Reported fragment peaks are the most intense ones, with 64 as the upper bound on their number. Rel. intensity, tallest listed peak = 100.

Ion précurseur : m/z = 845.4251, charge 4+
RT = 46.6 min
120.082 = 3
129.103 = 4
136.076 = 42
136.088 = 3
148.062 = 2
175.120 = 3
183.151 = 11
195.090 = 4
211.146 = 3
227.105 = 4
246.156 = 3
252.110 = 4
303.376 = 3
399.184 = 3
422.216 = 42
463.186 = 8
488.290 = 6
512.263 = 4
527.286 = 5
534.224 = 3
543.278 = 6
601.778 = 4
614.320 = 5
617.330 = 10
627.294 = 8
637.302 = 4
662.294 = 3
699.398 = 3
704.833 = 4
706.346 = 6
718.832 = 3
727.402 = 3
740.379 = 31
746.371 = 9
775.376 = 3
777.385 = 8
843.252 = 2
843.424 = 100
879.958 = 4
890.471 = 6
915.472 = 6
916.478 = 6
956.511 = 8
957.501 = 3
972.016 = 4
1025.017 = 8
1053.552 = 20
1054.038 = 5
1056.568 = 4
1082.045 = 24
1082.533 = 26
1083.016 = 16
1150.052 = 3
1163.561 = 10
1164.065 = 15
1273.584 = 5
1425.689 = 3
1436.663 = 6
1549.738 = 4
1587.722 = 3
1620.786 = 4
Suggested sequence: GHGFLDLPSYDAYLAGKLEDYPLPEEELAR (99%)
Modified residues: none | Calculated mass: 3377.6456 Da | Error: +7.6 ppm | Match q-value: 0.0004 | Observed mass: 3377.671 Da | Residues whose order the peaks leave open: G1-H2, P8-D11, G16-D20, E27-L28
Annotated peaks:
* 175.120 = y1
* 246.156 = y2
* 488.290 = y4
* 617.330 = y5
* 746.371 = y6
* 843.424 = y7
* 422.216 = y7²⁺
* 956.511 = y8
* 1053.552 = y9
* 527.286 = y9²⁺
* 879.958 = y15²⁺
* 915.472 = y16²⁺
* 972.016 = y17²⁺
* 195.090 = b2
* 252.110 = b3
* 399.184 = b4
* 512.263 = b5
* 627.294 = b6
* 740.379 = b7
* 601.778 = b11²⁺
* 1273.584 = b12
* 637.302 = b12²⁺
* 1436.663 = b13
* 718.832 = b13²⁺
* 1549.738 = b14
* 775.376 = b14²⁺
* 1620.786 = b15
* 1082.045 = b20²⁺
* 1163.561 = b21²⁺
* 1425.689 = y25-NH3²⁺
* 183.151 = internal-LP-CO
* 211.146 = internal-LP
* 227.105 = internal-PE
* 463.186 = internal-PSYD
* 534.224 = internal-PSYDA
* 120.082 = imm F
* 136.076 = imm Y
* 1164.065 = b21²⁺+i

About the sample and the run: The origin of the sample is Desulfofundulus sp. TPOSR. Proteolytic enzyme: trypsin. The spectra come from Orbitrap Exploris 480, and fragmentation was by HCD.